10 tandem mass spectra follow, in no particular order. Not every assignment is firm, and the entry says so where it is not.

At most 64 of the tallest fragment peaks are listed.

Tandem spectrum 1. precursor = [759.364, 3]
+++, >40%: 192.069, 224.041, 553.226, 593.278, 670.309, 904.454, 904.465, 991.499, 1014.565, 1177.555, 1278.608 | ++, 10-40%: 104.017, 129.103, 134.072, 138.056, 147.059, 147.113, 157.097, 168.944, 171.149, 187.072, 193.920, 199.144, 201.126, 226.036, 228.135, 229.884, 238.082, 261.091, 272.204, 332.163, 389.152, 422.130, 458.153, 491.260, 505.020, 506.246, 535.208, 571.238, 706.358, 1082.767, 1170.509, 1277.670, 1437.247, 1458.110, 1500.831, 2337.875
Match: N[Ammonia-loss]GTDSLVVAGTTGESPTLSTEEK
Estimated probability: 0.70
Marked peaks: 904.47: y8, 1177.56: y11, 593.28: y5, 670.31: b7, 1278.61: y12, 553.23: b6-H2O, 991.50: y9, 129.10: y1-H2O, 571.24: b6, 147.11: y1, 706.36: y6, 458.15: b5, 228.14: int. VAG, 238.08: b3-H2O, 506.25: y4

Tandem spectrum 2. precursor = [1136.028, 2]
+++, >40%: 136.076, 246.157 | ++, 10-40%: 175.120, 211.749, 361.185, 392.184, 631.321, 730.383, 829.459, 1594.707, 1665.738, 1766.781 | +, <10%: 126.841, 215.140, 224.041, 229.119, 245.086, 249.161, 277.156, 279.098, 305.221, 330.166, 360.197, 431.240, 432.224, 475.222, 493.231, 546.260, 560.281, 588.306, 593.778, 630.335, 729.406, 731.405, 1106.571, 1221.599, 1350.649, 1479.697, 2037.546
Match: IDYLTADEEDNYVVAQAN[Deamidated]AR
Estimated probability: 0.98
Formula: C97H147N25O38 | Calculated monoisotopic mass: 2270.0339 Da | Backbone bonds with an ion: 17 of 19 | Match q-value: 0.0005
Marked peaks: 246.16: y2, 136.08: immonium Y, 631.32: y6, 392.18: b3, 1766.78: y16, 1594.71: y14, 1665.74: y15, 730.38: y7, 829.46: y8, 361.19: y3, 175.12: y1, 560.28: y5, 432.22: y4, 229.12: b2, 1479.70: y13, 1221.60: y11, 1350.65: y12, 493.23: int. DYLT, 1106.57: y10, 279.10: int. DY, 249.16: int. YL-CO, 277.16: int. YL, 588.31: b5-H2O, 215.14: int. LT

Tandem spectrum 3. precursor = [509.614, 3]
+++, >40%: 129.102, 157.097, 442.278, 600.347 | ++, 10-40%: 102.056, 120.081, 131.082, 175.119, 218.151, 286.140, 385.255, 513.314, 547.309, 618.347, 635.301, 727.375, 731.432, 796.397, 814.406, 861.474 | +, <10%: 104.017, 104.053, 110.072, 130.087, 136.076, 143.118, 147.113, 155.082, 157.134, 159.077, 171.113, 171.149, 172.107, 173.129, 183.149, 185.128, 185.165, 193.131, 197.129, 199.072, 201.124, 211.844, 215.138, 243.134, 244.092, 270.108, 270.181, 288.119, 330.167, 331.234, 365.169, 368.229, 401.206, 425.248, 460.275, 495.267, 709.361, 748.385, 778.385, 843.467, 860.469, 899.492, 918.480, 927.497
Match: ENIRVN[Deamidated]SISAGPIR
Estimated probability: 0.98
Formula: C64H111N21O22 | Calculated monoisotopic mass: 1525.8213 Da | Backbone bonds with an ion: 8 of 13 | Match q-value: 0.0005
Marked peaks: 600.35: y6, 442.28: y4, 814.41: b7, 513.31: y5, 175.12: y1, 796.40: b7-H2O, 727.38: b6, 385.26: y3, 102.06: a1, 709.36: b6-H2O, 425.25: y4-NH3, 899.49: a8, 927.50: b8, 495.27: b4-H2O, 193.13: y3^2, 368.23: y3-NH3, 244.09: b2

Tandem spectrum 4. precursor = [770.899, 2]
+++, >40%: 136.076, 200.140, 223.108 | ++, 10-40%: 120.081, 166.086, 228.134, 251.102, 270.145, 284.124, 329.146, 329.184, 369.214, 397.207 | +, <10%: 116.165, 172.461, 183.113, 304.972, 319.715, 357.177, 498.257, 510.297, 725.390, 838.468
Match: NITPADIISSISYF
Estimated probability: 0.90
Formula: C71H109N15O23 | Calculated monoisotopic mass: 1539.7821 Da | Backbone bonds with an ion: 6 of 13 | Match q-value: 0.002
Marked peaks: 136.08: immonium Y, 223.11: int. SY-CO, 200.14: a2, 228.13: b2, 120.08: immonium F, 284.12: int. PAD, 166.09: y1, 251.10: int. SY, 329.15: y2, 270.15: int. TPA, 329.18: b3, 397.21: int. PADI, 725.39: b7, 838.47: b8

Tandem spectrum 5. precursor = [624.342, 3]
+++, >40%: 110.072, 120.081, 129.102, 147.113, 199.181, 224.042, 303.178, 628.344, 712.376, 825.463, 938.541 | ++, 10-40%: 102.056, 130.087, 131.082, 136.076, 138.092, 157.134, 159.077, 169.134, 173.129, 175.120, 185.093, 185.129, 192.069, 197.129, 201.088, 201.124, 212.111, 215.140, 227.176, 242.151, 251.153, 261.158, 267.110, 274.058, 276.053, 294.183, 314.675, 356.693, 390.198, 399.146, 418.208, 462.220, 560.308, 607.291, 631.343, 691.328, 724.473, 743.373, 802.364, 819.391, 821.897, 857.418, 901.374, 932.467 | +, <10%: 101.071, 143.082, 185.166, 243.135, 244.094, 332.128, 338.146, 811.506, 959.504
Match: RNINVDIIIQTQAEDK with an M+1 precursor
Estimated probability: 0.90
Formula: C79H136N24O28 | Calculated monoisotopic mass: 1868.9956 Da | Backbone bonds with an ion: 7 of 15 | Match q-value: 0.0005
Marked peaks: 712.38: b6, 825.46: b7, 129.10: y1-H2O, 147.11: y1, 938.54: b8, 932.47: y8, 691.33: y6, 130.09: y1-NH3, 102.06: immonium E, 356.69: b6^2, 802.36: y7-NH3, 819.39: y7, 462.22: y4, 101.07: immonium Q

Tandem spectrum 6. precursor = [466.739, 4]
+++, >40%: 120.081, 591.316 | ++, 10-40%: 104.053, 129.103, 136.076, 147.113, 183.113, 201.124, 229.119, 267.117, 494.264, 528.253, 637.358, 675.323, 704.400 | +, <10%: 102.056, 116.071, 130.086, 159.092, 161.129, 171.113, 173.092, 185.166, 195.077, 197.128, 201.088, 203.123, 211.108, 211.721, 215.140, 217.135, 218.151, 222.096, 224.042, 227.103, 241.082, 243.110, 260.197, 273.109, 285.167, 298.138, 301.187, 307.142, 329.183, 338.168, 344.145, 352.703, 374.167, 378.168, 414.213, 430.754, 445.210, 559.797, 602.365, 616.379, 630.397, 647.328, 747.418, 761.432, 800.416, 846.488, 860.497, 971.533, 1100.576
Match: RQENFAE[Methyl]EVMNQVKK
Estimated probability: 0.40
Close rivals: RQENFAEE[Methyl]VMNQVKK 0.35
Same sequence; the site is what is uncertain.
Marked peaks, assuming the first: 120.08: immonium F, 528.25: b4, 129.10: y1-H2O, 675.32: b5, 104.05: immonium M, 147.11: y1, 102.06: immonium E, 647.33: a5, 1100.58: y9-H2O, 747.42: y6, 414.21: b3, 285.17: b2, 130.09: y1-NH3, 445.21: b7^2, 616.38: y5, 338.17: b5^2, 846.49: y7, 344.15: int. AE[Methyl]E, 559.80: y9^2

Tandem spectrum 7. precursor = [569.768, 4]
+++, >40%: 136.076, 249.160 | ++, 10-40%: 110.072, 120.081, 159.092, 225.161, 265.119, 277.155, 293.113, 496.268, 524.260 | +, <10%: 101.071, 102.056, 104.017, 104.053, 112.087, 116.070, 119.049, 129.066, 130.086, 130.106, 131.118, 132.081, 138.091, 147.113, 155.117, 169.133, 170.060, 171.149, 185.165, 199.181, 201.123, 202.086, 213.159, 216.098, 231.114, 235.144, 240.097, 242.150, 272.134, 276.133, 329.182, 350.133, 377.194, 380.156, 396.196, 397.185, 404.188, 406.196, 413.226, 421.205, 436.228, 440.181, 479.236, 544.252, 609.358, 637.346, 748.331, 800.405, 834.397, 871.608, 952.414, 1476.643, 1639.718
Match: RYGFIYVDRDNEGN[Ammonia-loss]GTFNR
Estimated probability: 0.25
Close rivals: RYGFIYVDRDN[Ammonia-loss]EGNGTFNR 0.10
Same sequence; the site is what is uncertain.
Marked peaks, assuming the first: 136.08: immonium Y, 120.08: immonium F, 524.26: b4, 496.27: a4, 436.23: y3, 637.35: b5, 1639.72: y14, 1476.64: y13, 112.09: immonium R-NH3, 748.33: y7, 102.06: immonium E, 377.19: b3, 272.13: y2-NH3, 800.41: b6

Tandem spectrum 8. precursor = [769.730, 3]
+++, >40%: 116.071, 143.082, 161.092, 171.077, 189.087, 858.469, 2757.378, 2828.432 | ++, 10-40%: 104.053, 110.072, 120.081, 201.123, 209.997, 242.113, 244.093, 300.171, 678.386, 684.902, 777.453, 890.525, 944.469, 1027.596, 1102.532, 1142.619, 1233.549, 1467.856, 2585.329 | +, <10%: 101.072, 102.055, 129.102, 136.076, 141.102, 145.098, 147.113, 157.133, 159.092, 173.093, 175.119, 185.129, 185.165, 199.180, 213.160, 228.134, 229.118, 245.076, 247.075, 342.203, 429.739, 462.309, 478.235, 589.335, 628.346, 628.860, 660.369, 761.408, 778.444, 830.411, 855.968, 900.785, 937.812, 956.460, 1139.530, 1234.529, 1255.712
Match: ALMTNAEVIIM[Oxidation]DEPTAALTER with an M+2 precursor
Estimated probability: 0.80
Marked peaks: 858.47: y8, 104.05: immonium M, 1102.53: y10, 830.41: b8, 157.13: a2, 185.13: b2, 429.74: y8^2, 589.34: y5, 102.06: immonium E, 660.37: y6, 175.12: y1, 761.41: y7

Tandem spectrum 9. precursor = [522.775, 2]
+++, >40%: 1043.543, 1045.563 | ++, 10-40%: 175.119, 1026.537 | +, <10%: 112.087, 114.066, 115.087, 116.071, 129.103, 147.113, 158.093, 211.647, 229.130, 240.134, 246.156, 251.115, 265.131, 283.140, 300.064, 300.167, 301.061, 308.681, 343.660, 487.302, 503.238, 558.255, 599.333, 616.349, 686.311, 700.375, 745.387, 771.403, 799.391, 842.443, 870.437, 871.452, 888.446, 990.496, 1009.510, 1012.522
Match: E[Methyl]REEQIAR
Estimated probability: 0.50
Close rivals: ER[Methyl]EEQIAR 0.40
Same sequence; the site is what is uncertain.
Marked peaks, assuming the first: 175.12: y1, 745.39: y6, 686.31: b5, 771.40: a6, 158.09: y1-NH3, 246.16: y2, 870.44: b7, 487.30: y4, 283.14: b2-NH3, 842.44: a7, 799.39: b6, 116.07: a1, 616.35: y5, 229.13: y2-NH3, 558.26: b4, 112.09: immonium R-NH3, 300.17: b2, 343.66: b5^2

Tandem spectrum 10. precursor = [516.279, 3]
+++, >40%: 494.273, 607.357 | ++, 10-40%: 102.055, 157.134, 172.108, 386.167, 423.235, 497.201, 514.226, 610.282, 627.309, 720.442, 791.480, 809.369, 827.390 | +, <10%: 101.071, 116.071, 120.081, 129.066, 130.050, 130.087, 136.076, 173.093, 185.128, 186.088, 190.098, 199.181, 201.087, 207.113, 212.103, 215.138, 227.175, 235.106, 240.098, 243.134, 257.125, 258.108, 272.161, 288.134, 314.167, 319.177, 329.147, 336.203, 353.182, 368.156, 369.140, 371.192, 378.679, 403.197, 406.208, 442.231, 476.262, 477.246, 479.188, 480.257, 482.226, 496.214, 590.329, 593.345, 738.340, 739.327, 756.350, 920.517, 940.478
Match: QGAEQIEAILASFR[Methyl]
Estimated probability: 0.90
Formula: C68H111N19O22 | Calculated monoisotopic mass: 1545.8151 Da | Backbone bonds with an ion: 11 of 13 | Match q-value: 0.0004
Marked peaks: 494.27: y4, 607.36: y5, 423.24: y3, 791.48: y7, 514.23: b5, 102.06: immonium E, 720.44: y6, 827.39: b8, 157.13: int. AI-CO, 627.31: b6, 386.17: b4, 172.11: y1-NH3, 610.28: b6-NH3, 497.20: b5-NH3, 185.13: int. AI, 201.09: int. AE, 756.35: b7, 319.18: y2-NH3, 496.21: b5-H2O, 120.08: immonium F, 920.52: y8, 336.20: y2, 368.16: b4-H2O, 258.11: int. EQ, 240.10: b3-NH3, 199.18: int. IL-CO, 369.14: b4-NH3, 477.25: y4-NH3, 207.11: int. SF-CO, 406.21: y3-NH3, 257.13: b3, 243.13: int. IE, 129.07: int. GA, 739.33: b7-NH3, 371.19: int. EQI, 738.34: b7-H2O, 353.18: int. EQI-H2O, 442.23: int. AEQI, 227.18: int. IL, 235.11: int. SF, 476.26: y4-H2O, 329.15: int. AEQ, 590.33: y5-NH3, 940.48: b9, 101.07: a1, 173.09: int. AE-CO, 272.16: int. LAS, 186.09: b2, 215.14: int. IE-CO

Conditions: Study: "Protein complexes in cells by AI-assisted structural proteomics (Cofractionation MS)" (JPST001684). Sample origin: Bacillus subtilis subsp. subtilis str. 168. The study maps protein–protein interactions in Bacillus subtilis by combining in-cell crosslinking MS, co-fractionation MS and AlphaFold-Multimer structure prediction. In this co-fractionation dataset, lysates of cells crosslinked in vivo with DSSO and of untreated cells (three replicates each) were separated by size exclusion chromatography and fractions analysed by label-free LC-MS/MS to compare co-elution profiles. The digestion used trypsin. The experiment used Q Exactive as its mass spectrometer.